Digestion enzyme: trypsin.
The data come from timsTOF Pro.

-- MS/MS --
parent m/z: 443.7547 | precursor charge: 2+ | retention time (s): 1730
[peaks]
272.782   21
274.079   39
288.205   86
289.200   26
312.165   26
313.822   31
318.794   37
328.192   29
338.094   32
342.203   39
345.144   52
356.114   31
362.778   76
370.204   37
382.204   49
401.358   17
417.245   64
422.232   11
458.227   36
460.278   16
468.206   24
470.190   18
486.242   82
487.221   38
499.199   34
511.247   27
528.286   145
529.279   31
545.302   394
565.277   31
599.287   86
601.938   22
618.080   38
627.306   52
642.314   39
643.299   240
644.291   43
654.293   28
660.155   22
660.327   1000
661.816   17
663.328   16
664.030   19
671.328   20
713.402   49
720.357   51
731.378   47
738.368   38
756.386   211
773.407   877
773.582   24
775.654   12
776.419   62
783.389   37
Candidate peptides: {"ILDQELR": "very high"}
Modifications: none
Calculated monoisotopic mass: 885.4920 Da
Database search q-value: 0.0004
Observed mass: 885.495 Da
Peak labels: 288.205 -> y2 | 342.203 -> b3 | 417.245 -> y3 | 528.286 -> y4-NH3 | 545.302 -> y4 | 642.314 -> y5-H2O | 643.299 -> y5-NH3 | 660.327 -> y5 | 756.386 -> y6-NH3 | 773.407 -> y6